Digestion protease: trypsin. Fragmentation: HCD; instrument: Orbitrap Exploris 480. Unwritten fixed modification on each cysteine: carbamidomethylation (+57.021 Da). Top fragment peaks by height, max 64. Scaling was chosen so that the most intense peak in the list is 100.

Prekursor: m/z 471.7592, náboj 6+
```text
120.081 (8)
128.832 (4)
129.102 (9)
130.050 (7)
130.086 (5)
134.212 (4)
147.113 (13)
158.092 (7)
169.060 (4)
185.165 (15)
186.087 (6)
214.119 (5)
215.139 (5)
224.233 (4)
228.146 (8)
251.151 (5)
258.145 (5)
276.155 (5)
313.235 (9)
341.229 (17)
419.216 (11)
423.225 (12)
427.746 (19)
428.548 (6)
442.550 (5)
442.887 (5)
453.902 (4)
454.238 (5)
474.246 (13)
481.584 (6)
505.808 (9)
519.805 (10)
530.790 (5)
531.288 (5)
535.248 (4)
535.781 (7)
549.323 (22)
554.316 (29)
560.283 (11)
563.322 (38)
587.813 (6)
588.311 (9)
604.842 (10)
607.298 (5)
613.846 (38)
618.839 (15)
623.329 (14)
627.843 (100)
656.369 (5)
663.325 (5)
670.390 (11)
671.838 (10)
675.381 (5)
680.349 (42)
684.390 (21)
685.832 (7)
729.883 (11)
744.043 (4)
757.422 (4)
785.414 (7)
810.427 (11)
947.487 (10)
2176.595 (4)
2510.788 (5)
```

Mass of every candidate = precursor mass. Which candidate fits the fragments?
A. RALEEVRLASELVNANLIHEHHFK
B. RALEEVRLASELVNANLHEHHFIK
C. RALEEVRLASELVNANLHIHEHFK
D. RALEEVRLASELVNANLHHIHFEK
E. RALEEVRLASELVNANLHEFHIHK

D, namely RALEEVRLASELVNANLHHIHFEK.

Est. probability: 99%
Explained peaks: 147.11 = y1, 276.16 = y2, 423.23 = y3, 560.28 = y4, 810.43 = y6, 947.49 = y7, 474.25 = y7++, 530.79 = y8++, 587.81 = y9++, 623.33 = y10++, 680.35 = y11++, 453.90 = y11+++, 729.88 = y12++, 228.15 = b2, 341.23 = b3, 427.75 = b7++, 519.81 = b9++, 563.32 = b10++, 627.84 = b11++, 684.39 = b12++, 129.10 = y1-H2O, 130.09 = y1-NH3, 258.15 = y2-H2O, 671.84 = y11-NH3++, 554.32 = b10-H2O++, 618.84 = b11-H2O++, 675.38 = b12-H2O++, 313.24 = a3, 158.09 = internal NA-CO, 186.09 = internal NA, 214.12 = internal VN, 251.15 = internal LH, 120.08 = imm F, 454.24 = y11+++ isotope, 531.29 = y8++ isotope, 588.31 = y9++ isotope